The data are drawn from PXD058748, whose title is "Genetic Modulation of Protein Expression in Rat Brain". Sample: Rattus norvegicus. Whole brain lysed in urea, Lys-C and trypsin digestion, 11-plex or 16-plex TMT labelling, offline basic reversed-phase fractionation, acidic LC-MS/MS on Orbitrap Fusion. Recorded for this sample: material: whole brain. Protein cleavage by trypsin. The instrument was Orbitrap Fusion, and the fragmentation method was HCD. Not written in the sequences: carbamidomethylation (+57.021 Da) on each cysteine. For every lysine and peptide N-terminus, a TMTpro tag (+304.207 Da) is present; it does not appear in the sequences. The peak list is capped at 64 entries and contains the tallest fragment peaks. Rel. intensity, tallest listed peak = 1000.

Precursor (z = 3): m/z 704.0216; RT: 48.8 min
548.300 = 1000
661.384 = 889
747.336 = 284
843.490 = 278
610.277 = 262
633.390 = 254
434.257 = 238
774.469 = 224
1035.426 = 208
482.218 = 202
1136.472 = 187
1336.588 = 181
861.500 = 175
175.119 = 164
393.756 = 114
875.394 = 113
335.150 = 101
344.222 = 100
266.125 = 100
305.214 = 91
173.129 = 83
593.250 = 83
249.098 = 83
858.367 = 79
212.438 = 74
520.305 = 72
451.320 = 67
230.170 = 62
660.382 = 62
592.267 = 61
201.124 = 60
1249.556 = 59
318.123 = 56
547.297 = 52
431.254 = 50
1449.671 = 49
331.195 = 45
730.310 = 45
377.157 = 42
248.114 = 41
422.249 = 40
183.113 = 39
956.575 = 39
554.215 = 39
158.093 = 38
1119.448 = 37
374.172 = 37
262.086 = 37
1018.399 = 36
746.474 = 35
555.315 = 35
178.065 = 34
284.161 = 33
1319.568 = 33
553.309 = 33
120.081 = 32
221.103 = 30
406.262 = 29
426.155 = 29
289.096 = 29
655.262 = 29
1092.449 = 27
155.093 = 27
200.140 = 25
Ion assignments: 120.081 Imm-F, 158.093 y1-17, 173.129 int(LS-28), 175.119 y1, 183.113 int(LS-18), 201.124 int(LS), 262.086 int(TC), 266.125 int(QH), 289.096 int(CQ), 305.214 cleaved tag, 318.123 y2-17, 335.150 y2, 374.172 y5^2, 406.262 a1, 426.155 int(CQH), 434.257 b1, 482.218 y3, 520.305 a2, 548.300 b2, 554.215 int(CQHQ), 592.267 y4-18, 593.250 y4-17, 610.277 y4, 633.390 a3, 661.384 b3, 730.310 y5-17, 746.474 a4, 747.336 y5, 774.469 b4, 843.490 b5-18, 858.367 y6-17, 861.500 b5, 875.394 y6, 956.575 b6-18, 1018.399 y7-17, 1035.426 y7, 1119.448 y8-17, 1136.472 y8, 1249.556 y9, 1319.568 y10-17, 1336.588 y10, 1449.671 y11
Proposed sequence: ENLLSLTCQHQFCR [99%]
Modifications: only the fixed ones; Elemental formula: C83[13C]7H145N25[15N]2O27S2; Share of listed intensity explained: 85%; From protein: E3 ubiquitin-protein ligase ARIH2 (Arih2, A0A8I6A0Y1); Residues: 152-165; Taxon: Rattus norvegicus; Neutral mass: 2109.043 Da